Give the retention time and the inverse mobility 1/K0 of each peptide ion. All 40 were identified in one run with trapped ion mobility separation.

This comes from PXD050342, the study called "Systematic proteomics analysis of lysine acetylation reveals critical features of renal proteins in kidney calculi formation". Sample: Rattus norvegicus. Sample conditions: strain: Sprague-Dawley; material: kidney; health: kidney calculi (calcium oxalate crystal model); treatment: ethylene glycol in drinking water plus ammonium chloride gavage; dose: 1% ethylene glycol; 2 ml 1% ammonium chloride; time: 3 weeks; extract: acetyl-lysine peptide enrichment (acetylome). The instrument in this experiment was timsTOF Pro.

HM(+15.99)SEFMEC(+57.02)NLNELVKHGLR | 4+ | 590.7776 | 37.3 min | 0.876
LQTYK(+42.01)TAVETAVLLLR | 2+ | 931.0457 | 55.4 min | 1.182
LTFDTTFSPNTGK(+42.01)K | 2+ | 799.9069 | 36.2 min | 1.085
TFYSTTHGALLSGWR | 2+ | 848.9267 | 36.6 min | 1.137
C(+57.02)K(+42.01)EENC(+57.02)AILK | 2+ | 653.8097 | 17.3 min | 0.972
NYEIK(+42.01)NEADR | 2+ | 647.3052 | 15.9 min | 0.947
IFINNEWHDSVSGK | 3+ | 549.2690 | 28.2 min | 0.825
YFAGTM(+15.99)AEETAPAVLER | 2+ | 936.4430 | 33.5 min | 1.145
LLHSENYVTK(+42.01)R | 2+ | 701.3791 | 15.7 min | 1.015
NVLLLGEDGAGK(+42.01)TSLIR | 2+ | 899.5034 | 48.5 min | 1.163
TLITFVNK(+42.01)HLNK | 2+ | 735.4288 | 36.7 min | 1.072
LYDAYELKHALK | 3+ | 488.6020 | 23.5 min | 0.794
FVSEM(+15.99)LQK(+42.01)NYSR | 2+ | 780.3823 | 23.9 min | 1.031
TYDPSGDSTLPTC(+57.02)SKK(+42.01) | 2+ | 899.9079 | 19.8 min | 1.101
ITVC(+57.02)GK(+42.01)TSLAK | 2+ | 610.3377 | 22.3 min | 0.947
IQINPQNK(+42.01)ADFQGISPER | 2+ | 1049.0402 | 37.2 min | 1.192
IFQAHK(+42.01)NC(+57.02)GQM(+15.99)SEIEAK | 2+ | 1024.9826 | 14.9 min | 1.211
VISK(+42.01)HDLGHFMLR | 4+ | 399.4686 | 34.9 min | 0.784
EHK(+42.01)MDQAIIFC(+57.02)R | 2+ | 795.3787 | 31.0 min | 1.053
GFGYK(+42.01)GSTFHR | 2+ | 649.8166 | 20.2 min | 0.981
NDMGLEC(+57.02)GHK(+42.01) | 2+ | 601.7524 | 15.9 min | 0.929
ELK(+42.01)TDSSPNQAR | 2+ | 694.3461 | 9.3 min | 0.957
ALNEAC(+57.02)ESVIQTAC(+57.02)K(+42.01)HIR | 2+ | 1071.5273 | 33.0 min | 1.267
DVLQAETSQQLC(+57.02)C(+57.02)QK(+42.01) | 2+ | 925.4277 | 31.6 min | 1.125
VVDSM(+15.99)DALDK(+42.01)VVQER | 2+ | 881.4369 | 35.7 min | 1.088
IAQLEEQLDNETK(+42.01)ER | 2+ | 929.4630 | 28.6 min | 1.144
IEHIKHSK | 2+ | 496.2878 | 4.4 min | 0.848
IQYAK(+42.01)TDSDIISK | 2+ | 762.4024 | 26.3 min | 1.058
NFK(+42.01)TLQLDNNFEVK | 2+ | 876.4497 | 44.5 min | 1.113
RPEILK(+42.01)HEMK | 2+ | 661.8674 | 12.0 min | 1.009
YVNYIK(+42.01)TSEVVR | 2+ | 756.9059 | 32.5 min | 1.047
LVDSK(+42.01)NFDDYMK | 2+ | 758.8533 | 35.0 min | 1.044
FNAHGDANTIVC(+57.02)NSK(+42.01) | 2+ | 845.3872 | 20.5 min | 1.068
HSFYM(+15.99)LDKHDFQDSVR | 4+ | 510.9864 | 22.7 min | 0.832
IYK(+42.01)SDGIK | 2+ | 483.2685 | 14.0 min | 0.876
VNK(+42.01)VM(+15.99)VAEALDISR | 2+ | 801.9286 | 42.9 min | 1.068
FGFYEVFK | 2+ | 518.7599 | 47.7 min | 0.874
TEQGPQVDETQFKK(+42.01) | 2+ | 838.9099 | 21.0 min | 1.095
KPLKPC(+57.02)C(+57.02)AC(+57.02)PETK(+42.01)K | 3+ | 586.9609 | 7.9 min | 0.900
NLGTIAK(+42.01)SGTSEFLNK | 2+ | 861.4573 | 39.5 min | 1.136